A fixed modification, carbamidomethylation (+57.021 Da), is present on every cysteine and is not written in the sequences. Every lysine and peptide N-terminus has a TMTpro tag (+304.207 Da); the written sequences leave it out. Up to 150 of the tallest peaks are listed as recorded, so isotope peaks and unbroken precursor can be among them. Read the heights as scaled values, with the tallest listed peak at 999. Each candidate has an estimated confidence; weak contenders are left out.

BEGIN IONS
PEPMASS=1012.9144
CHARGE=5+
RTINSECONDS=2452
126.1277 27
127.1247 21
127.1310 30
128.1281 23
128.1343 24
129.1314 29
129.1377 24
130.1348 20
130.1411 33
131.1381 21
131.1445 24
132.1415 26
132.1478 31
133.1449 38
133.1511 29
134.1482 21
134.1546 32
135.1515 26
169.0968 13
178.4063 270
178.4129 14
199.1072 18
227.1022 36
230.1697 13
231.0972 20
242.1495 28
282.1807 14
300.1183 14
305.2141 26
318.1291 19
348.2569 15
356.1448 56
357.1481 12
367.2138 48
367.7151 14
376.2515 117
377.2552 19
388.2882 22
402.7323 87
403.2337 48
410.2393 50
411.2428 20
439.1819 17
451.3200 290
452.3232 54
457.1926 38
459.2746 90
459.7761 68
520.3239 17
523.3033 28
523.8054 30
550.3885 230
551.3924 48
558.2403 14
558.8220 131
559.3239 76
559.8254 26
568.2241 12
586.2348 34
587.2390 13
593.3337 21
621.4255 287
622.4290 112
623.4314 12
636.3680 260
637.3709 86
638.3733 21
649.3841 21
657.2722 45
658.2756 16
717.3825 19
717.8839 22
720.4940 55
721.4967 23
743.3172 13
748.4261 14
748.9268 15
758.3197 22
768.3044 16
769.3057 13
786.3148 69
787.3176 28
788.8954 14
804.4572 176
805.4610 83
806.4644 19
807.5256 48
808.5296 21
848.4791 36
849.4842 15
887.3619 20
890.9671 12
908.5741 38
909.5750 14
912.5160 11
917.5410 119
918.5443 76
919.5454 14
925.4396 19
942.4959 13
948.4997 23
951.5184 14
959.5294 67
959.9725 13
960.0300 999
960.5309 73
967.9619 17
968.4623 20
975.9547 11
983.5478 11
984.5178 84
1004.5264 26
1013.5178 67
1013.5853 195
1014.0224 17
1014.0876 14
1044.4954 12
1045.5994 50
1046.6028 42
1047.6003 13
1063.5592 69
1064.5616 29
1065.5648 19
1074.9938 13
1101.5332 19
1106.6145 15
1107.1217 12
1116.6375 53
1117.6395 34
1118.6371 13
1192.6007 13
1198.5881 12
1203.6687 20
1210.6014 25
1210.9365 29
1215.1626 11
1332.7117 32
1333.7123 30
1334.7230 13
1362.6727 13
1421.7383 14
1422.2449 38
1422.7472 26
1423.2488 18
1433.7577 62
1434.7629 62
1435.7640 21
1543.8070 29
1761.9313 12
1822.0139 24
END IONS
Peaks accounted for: tag reporter = 126.13, tag reporter = 127.12, tag reporter = 127.13, tag reporter = 128.13, tag reporter = 128.13, tag reporter = 129.13, tag reporter = 129.14, tag reporter = 130.13, tag reporter = 130.14, tag reporter = 131.14, tag reporter = 131.14, tag reporter = 132.14, tag reporter = 132.15, tag reporter = 133.14, tag reporter = 133.15, tag reporter = 134.15, tag reporter = 134.15, tag reporter = 135.15, int. PAL = 282.18, int. PSD = 300.12, tag ion = 305.21, int. SET = 318.13, a1+ = 348.26, int. PEE = 356.14, int. PEE isotope = 357.15, b1+ = 376.25, b1+ isotope = 377.26, int. PALQ = 410.24, int. PALQ isotope = 411.24, y1+ = 451.32, y1+ isotope = 452.32, int. ETPE = 457.19, y2+ = 550.39, y2+ isotope = 551.39, int. PEETE = 586.23, int. PEETE isotope = 587.24, y3+ = 621.43, y3+ isotope = 622.43, y3+ 2nd isotope = 623.43, b3+ = 636.37, b3+ isotope = 637.37, b3+ 2nd isotope = 638.37, int. SEK = 649.38, int. PEETEA = 657.27, int. PEETEA isotope = 658.28, y4+ = 720.49, y4+ isotope = 721.50, b5+ = 804.46, b5+ isotope = 805.46, b5+ 2nd isotope = 806.46, y5+ = 807.53, y5+ isotope = 808.53, y6+ = 908.57, y6+ isotope = 909.58, b6+ = 917.54, b6+ isotope = 918.54, b6+ 2nd isotope = 919.55, b7+ = 1045.60, b7+ isotope = 1046.60, b7+ 2nd isotope = 1047.60, y15++ = 1106.61, y15++ isotope = 1107.12, b8+ = 1116.64, b8+ isotope = 1117.64, b8+ 2nd isotope = 1118.64, b9+ = 1203.67, b10+ = 1332.71, b10+ isotope = 1333.71, b10+ 2nd isotope = 1334.72, y21++ = 1421.74, y21++ isotope = 1422.24, y21++ 2nd isotope = 1422.75, y21++ 3rd isotope = 1423.25, b11+ = 1433.76, b11+ isotope = 1434.76, b11+ 2nd isotope = 1435.76, y14-H2O+ = 1761.93
Leading candidate: APYPALQASETPEETEAEPESTSEKPSDVNTEETSVAVK
Chance of being right: 0.99
Molecular formula: C199[13C]21H350N46[15N]6O82 | Calculated monoisotopic mass: 5059.5343 Da | Precursor error: +0.3 ppm | Matched intensity: 51% | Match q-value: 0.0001 | From protein: Triacylglycerol hydrolase DDHD2 (DDHD2, O94830) | Protein positions: 604-642 | Precursor neutral mass: 5059.536 Da

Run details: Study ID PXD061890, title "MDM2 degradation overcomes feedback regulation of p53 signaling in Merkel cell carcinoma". The analysed material came from Homo sapiens. Proteolysis was carried out with trypsin. Mass spectrometer Orbitrap Fusion Lumos, fragmentation HCD.